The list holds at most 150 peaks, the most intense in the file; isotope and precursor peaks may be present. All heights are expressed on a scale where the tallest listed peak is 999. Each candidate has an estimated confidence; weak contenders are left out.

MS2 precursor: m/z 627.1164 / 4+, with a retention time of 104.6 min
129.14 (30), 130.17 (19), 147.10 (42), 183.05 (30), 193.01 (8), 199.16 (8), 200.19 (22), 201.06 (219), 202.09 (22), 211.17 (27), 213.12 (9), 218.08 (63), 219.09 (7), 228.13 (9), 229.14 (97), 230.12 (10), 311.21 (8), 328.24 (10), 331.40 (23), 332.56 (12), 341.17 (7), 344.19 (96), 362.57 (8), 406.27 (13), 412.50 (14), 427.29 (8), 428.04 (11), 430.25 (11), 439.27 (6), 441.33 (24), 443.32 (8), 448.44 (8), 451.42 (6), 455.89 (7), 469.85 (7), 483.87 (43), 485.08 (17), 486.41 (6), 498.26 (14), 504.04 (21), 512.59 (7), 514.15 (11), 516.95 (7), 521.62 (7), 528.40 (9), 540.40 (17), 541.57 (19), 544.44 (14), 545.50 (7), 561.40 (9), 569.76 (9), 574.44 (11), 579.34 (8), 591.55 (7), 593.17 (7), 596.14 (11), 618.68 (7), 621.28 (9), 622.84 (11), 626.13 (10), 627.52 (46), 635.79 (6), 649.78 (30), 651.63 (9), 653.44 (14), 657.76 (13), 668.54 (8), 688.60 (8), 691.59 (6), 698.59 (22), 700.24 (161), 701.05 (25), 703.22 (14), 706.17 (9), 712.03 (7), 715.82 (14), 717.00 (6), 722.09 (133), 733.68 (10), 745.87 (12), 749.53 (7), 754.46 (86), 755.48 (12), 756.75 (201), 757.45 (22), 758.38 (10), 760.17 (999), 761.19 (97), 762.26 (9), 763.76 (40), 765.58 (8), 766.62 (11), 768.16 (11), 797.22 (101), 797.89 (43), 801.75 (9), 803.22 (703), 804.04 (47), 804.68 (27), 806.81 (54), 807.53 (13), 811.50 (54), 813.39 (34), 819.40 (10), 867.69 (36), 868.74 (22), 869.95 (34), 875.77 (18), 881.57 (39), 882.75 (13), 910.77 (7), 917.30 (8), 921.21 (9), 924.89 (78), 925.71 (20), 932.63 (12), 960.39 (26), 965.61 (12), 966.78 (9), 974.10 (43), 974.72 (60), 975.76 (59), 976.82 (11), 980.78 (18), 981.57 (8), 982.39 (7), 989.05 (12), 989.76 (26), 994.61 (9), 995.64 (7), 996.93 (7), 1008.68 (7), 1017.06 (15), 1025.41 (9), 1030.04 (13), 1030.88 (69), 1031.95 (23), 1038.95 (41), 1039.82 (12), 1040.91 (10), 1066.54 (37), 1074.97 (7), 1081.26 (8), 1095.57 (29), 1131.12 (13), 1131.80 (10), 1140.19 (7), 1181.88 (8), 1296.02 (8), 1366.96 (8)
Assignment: VENGRPDLIITLREEILNVIAK (99%)
Chemical formula: C111H193N31O34
Calculated monoisotopic mass: 2504.4326 Da
Share of listed intensity explained: 53%
Bonds covered: 8 of 21
Organism: Methylorubrum extorquens
Ion assignments: 147.10 -> y1, 218.08 -> y2, 331.40 -> y3, 700.24 -> y12^2+, 756.75 -> y13^2+, 722.09 -> y19^3+, 760.17 -> y20^3+, 803.22 -> y21^3+, 229.14 -> b2, 129.14 -> y1-H2O, 200.19 -> y2-H2O, 211.17 -> b2-H2O, 201.06 -> a2 or y2-NH3, 797.22 -> y21-H2O^3+ or y21-NH3^3+

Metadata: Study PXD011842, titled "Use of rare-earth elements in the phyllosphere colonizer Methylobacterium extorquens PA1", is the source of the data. The material is from Methylorubrum extorquens PA1. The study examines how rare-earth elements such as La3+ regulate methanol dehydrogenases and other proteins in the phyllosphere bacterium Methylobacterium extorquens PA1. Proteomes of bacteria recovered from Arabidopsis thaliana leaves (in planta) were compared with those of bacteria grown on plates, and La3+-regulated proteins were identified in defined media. The protein sample was treated with trypsin for digestion. Spectra were acquired by HCD fragmentation; the instrument was Orbitrap Fusion. Fragment masses are of low resolution, good to about 0.5 m/z.